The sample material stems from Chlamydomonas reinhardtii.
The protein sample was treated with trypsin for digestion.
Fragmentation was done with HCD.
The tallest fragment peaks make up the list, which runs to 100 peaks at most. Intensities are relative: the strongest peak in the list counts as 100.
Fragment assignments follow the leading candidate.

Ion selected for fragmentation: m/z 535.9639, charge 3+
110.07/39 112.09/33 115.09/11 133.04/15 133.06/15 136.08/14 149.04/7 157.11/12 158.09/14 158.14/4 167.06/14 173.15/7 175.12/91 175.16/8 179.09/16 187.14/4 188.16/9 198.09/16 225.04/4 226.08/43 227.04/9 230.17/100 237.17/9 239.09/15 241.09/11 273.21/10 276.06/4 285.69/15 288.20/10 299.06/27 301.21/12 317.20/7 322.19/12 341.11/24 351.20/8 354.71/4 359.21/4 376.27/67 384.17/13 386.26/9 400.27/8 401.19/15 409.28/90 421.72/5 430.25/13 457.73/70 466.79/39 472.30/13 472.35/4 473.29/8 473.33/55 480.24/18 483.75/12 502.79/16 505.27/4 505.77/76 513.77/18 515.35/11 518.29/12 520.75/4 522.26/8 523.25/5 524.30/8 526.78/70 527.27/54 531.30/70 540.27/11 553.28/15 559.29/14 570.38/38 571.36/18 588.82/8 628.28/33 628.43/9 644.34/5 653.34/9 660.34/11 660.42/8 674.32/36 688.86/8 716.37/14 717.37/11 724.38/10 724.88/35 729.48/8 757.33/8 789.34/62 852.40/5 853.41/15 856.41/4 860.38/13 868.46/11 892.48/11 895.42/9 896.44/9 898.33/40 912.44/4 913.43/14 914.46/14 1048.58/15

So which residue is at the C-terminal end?
It is arginine (R).

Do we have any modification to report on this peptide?
Yes. The peptide carries the following: a TMT 6/10/11-plex tag on the N-terminus and a TMT 6/10/11-plex tag on K9.

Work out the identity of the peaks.
y1 at 175.12; y5 2+ at 409.28; y6 2+ at 466.79; y7 2+ at 524.30; y8 2+ at 588.82; y9 2+ at 653.34; b1 at 301.21; b2 at 430.25; b3 at 559.29; b4 at 674.32; b5 at 789.34; b6 at 860.38; y1-H2O at 157.11; y1-NH3 at 158.09; y2-NH3 at 515.35; y3-NH3 at 628.43; y4-NH3 at 729.48; y5-H2O 2+ at 400.27; y9-H2O 2+ at 644.34; a1 at 273.21; a3 at 531.30; imm(R-NH3) at 112.09; intact tag at 230.17

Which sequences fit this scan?
[TMT6plex]-AEEDDATLK[TMT6plex]R, 90%

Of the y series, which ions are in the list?
y1, y5, y6, y7, y8 and y9.